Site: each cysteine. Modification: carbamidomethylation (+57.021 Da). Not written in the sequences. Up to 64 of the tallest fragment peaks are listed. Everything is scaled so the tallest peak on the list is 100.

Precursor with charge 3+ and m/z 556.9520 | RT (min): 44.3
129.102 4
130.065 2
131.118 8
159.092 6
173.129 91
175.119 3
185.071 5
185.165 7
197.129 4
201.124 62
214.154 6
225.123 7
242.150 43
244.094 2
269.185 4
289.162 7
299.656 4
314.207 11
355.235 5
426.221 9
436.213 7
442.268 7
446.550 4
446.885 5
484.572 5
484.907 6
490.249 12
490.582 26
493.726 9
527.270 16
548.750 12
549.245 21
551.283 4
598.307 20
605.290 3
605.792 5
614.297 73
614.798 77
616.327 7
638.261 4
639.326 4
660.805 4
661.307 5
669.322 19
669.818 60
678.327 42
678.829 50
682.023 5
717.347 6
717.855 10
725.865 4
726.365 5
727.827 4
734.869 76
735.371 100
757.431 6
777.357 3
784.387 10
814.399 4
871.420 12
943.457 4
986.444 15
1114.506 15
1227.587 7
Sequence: SLLQIQDSWATHNR
Posterior probability: 99%
Chemical formula: C72H113N23O23
Calculated mass: 1667.8380 Da
Share of listed intensity explained: 85%
Species: Homo sapiens
Neutral mass: 1667.834 Da
Residues the ladder does not order: S1-L2
Peaks accounted for:
129.102 4 ?
130.065 2 ?
131.118 8 ?
159.092 6 W immonium
173.129 91 a2
175.119 3 y1
185.071 5 ?
185.165 7 ?
197.129 4 ?
201.124 62 b2
214.154 6 int. LQ-CO
225.123 7 ?
242.150 43 int. LQ
244.094 2 int. QD
269.185 4 ?
289.162 7 y2
299.656 4 y5 2+
314.207 11 b3
355.235 5 int. LLQ
426.221 9 y3
436.213 7 y7 2+
442.268 7 b4
446.550 4 ?
446.885 5 ?
484.572 5 ?
484.907 6 ?
490.249 12 y12 3+
490.582 26 ?
493.726 9 y8 2+
527.270 16 y4
548.750 12 y9-H2O 2+
549.245 21 y9-NH3 2+
551.283 4 precursor-NH3 3+
598.307 20 y5
605.290 3 y10-H2O 2+
605.792 5 ?
614.297 73 y10 2+
614.798 77 y10 2+ M+1
616.327 7 ?
638.261 4 ?
639.326 4 ?
660.805 4 ?
661.307 5 ?
669.322 19 y11-H2O 2+
669.818 60 y11-NH3 2+
678.327 42 y11 2+
678.829 50 y11 2+ M+1
682.023 5 ?
717.347 6 ?
717.855 10 ?
725.865 4 y12-H2O 2+
726.365 5 y12-H2O 2+ M+1
727.827 4 ?
734.869 76 y12 2+
735.371 100 y12 2+ M+1
757.431 6 ?
777.357 3 ?
784.387 10 y6
814.399 4 ?
871.420 12 y7
943.457 4 ?
986.444 15 y8
1114.506 15 y9
1227.587 7 y10

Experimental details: Sample source (organism): Homo sapiens. Note that fragmentation was by HCD.